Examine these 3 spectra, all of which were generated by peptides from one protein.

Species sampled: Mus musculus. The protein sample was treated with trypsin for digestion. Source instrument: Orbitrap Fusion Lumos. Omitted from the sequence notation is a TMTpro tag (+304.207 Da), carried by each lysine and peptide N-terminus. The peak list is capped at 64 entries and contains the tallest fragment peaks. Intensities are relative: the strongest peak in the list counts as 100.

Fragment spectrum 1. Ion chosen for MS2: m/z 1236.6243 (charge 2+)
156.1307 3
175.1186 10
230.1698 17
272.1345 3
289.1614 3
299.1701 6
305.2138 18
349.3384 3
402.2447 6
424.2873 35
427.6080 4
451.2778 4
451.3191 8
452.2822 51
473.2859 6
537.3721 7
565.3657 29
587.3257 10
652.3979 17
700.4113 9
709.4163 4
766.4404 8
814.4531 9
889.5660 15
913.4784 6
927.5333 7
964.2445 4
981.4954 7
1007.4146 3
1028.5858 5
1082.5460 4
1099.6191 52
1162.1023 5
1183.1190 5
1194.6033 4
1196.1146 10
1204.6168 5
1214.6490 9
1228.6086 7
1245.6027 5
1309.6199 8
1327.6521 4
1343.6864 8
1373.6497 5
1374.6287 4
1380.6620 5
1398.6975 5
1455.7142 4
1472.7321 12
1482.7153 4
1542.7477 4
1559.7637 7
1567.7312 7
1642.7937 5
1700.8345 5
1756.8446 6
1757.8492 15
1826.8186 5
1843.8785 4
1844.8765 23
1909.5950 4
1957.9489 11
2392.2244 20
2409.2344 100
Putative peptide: FLSGGM(+15.99)SEEDATLNLNAINR
Estimated probability: 99%
Fragment assignments: 175.1186: y1, 289.1614: y2, 402.2447: y3, 473.2859: y4, 587.3257: y5, 700.4113: y6, 814.4531: y7, 927.5333: y8, 1028.5858: y9, 1099.6191: y10, 1214.6490: y11, 1343.6864: y12, 1472.7321: y13, 1559.7637: y14, 452.2822: b1, 565.3657: b2, 652.3979: b3, 709.4163: b4, 766.4404: b5, 913.4784: b6, 272.1345: y2-NH3, 1455.7142: y13-NH3, 1542.7477: y14-NH3, 1642.7937: y15-CH4SO, 1756.8446: y17-CH4SO, 1843.8785: y18-CH4SO, 1309.6199: b10-CH4SO, 1380.6620: b11-CH4SO, 424.2873: a1, 537.3721: a2, 1204.6168: prec-CH4SO^2, 299.1701: int. LNA, 305.2138: cleaved tag

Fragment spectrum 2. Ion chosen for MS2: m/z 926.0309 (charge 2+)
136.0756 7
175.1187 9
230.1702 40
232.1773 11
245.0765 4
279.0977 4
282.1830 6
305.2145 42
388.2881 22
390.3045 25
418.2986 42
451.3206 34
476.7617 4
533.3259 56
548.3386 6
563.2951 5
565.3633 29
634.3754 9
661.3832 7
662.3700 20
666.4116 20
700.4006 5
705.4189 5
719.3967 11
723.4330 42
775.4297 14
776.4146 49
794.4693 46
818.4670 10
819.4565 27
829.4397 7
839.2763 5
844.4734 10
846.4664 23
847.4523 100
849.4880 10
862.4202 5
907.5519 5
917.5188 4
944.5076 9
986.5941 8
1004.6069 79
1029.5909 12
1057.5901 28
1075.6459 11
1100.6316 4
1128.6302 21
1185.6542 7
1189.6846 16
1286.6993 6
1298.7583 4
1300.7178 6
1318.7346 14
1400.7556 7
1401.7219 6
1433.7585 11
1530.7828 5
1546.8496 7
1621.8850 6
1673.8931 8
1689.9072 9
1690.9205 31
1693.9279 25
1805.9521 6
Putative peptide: LDQ(+0.98)GGAPLAGTNK
Estimated probability: 99%
Fragment assignments: 451.3206: y1, 565.3633: y2, 666.4116: y3, 723.4330: y4, 794.4693: y5, 907.5519: y6, 1004.6069: y7, 1075.6459: y8, 1189.6846: y10, 1318.7346: y11, 1433.7585: y12, 418.2986: b1, 533.3259: b2, 662.3700: b3, 719.3967: b4, 776.4146: b5, 847.4523: b6, 944.5076: b7, 1057.5901: b8, 1128.6302: b9, 1185.6542: b10, 1286.6993: b11, 1400.7556: b12, 548.3386: y2-NH3, 705.4189: y4-H2O, 986.5941: y7-H2O, 1300.7178: y11-H2O, 829.4397: b6-H2O, 390.3045: a1, 634.3754: a3, 819.4565: a6, 1029.5909: a8, 1100.6316: a9, 917.5188: prec-NH3^2, 245.0765: int. DQ(+0.98), 282.1830: int. APL, 305.2145: cleaved tag

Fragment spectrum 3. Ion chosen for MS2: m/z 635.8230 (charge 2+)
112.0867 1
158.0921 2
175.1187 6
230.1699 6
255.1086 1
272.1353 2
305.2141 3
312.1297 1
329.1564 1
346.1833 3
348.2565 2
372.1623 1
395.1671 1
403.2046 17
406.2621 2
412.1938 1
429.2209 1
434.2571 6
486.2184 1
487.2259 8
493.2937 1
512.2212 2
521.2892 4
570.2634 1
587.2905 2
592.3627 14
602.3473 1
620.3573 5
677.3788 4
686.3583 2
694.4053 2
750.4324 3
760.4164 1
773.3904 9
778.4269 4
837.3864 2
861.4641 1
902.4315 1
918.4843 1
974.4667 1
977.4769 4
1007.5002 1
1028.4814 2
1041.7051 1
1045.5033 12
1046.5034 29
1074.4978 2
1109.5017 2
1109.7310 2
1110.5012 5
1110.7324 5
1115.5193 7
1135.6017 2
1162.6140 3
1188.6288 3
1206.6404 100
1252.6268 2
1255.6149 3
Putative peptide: ESVGTM(+15.99)GNR
Estimated probability: 99%
Fragment assignments: 175.1187: y1, 346.1833: y3, 837.3864: y8, 434.2571: b1, 521.2892: b2, 620.3573: b3, 677.3788: b4, 778.4269: b5, 158.0921: y1-NH3, 272.1353: y2-NH3, 329.1564: y3-NH3, 429.2209: y4-CH4SO, 587.2905: y6-CH4SO, 686.3583: y7-CH4SO, 773.3904: y8-CH4SO, 602.3473: b3-H2O, 760.4164: b5-H2O, 861.4641: b6-CH4SO, 918.4843: b7-CH4SO, 406.2621: a1, 493.2937: a2, 592.3627: a3, 750.4324: a5, 112.0867: imm. R-NH3, 305.2141: cleaved tag

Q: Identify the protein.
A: Fructose-bisphosphate aldolase B (Aldob, Q91Y97).

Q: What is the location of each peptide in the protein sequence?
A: ESVGTMGNR (35-43), LDQGGAPLAGTNK (109-121), FLSGGMSEEDATLNLNAINR (270-289).

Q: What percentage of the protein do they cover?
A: 42 of 364 residues (12%).